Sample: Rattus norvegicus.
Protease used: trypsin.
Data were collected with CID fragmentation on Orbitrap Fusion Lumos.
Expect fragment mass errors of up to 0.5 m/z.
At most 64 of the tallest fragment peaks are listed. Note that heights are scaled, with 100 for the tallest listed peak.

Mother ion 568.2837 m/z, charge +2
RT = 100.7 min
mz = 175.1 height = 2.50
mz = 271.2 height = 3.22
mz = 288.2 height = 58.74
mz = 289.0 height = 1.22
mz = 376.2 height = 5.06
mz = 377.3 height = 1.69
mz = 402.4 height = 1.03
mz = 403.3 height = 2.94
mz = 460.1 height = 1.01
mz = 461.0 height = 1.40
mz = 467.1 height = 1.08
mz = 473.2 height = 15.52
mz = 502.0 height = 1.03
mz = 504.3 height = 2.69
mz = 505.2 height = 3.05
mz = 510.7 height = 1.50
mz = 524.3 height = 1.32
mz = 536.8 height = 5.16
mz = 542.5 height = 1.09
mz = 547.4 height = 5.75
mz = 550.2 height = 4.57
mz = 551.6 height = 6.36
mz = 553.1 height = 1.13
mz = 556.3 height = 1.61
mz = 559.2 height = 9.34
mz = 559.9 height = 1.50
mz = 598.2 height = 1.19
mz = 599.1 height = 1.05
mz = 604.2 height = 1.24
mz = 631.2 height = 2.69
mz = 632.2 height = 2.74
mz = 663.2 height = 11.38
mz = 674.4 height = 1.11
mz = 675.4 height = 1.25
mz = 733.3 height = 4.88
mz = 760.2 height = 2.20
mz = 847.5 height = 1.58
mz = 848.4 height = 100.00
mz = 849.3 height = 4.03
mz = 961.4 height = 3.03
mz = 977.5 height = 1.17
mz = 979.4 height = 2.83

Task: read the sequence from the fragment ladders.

A precursor at m/z 568.2837 with charge 2+ means a neutral mass of 1134.553 Da.

y fragments, read from the C-terminus, starting with one water and one proton (19.018):
y1 175.1: +156.1 = R
y2 288.2: +113.1 = L/I
y3 403.3: +115.1 = D
y5 663.2: +259.9 = a gap that may be E + M, or F + L/I, or L/I + M(+15.99), or P + Y (this step gives no order)
MH+ - last y ion: 472.4 = a gap that may be D + Q, or E + N, or G + W, or R + S, after taking off the terminal +229.16 (this step gives no order)

b ions, from the N-terminus, starting at a proton (1.007):
b? 473.2: +472.2 = a gap that may be D + Q, or E + N, or G + W, or R + S, after taking off the terminal +229.16 (this step gives no order)
b? 604.2: +131.0 = M
b? 733.3: +129.1 = E
b? 848.4: +115.1 = D
b? 961.4: +113.0 = L/I
MH+ - H2O - last b ion: 156.1 = R

Putting the steps together: [gap 472.2]MEDLR. This is not a full sequence. Any L could be I.

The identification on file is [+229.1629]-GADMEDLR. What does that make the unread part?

- [+229.1629]-GAD: calculated 472.248, observed 472.2
The peptide's calculated mass is 1134.554 Da.

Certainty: 99%
Annotated peaks:
  175.1 y1
  271.2 y2-NH3
  288.2 y2
  403.3 y3
  473.2 b3
  559.2 p-H2O²⁺
  604.2 b4
  663.2 y5
  733.3 b5
  760.2 y6-H2O
  848.4 b6
  961.4 b7